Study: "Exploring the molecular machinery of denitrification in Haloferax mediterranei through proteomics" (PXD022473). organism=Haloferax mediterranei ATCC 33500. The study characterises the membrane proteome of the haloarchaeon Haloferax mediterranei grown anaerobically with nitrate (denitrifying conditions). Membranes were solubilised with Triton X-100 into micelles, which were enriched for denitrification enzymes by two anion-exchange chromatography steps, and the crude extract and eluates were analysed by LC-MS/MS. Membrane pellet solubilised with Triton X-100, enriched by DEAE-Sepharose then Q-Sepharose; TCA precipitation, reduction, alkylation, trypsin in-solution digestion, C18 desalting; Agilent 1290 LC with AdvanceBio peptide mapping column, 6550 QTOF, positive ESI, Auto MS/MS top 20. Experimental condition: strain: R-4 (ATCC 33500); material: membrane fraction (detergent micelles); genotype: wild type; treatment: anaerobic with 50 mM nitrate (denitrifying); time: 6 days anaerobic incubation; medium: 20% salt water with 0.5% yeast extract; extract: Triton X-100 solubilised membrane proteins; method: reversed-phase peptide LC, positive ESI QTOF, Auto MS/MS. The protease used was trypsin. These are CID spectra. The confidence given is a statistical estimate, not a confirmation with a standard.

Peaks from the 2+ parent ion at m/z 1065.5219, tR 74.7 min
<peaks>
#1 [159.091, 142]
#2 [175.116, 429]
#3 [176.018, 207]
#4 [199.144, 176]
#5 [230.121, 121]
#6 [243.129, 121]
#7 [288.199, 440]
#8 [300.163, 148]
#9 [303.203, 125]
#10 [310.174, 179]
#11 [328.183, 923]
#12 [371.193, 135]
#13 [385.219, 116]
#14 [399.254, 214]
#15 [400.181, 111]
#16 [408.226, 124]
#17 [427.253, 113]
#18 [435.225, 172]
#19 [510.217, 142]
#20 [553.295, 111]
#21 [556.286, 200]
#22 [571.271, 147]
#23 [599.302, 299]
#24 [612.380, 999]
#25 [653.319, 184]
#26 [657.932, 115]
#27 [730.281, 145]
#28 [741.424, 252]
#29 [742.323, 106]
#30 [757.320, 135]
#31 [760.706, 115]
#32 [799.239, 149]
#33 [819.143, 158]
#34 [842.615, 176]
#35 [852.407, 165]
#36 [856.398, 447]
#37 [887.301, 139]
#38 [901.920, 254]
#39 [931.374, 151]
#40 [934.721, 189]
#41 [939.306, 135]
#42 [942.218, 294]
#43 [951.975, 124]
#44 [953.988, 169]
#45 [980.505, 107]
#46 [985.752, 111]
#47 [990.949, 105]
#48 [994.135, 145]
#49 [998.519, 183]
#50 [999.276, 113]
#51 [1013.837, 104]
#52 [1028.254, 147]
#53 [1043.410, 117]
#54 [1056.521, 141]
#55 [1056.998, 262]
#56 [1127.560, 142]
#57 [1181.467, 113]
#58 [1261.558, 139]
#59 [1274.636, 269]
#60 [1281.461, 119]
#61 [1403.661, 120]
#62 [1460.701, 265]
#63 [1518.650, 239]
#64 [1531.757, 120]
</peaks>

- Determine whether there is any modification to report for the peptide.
  The answer is no.

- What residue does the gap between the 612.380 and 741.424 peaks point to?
  Difference 129.044, in line with glutamate (E) (residue mass 129.043).

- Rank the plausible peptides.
  VEVVGDAGEFEEQEPNILR (prob. 98%)

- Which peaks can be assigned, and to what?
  {"y1": 175.116, "y2": 288.199, "y5": 612.380, "y6": 741.424, "y8": 998.519, "y9": 1127.560, "y10": 1274.636, "y11": 1403.661, "y12": 1460.701, "y13": 1531.757, "y15++": 852.407, "y16++": 901.920, "b3": 328.183, "b4": 427.253, "b6": 599.302, "b9": 856.398, "b12": 1261.558, "b14": 1518.650, "y8-H2O": 980.505, "b3-H2O": 310.174, "precursor-H2O++": 1056.521, "precursor-NH3++": 1056.998, "internal VV": 199.144, "internal VVGD": 371.193}

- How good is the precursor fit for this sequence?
  Error +0.7 ppm vs. calculated m/z 1065.5211.

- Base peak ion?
  That's y5 at m/z 612.380, in other words the last 5 residues (PNILR), charge 1+.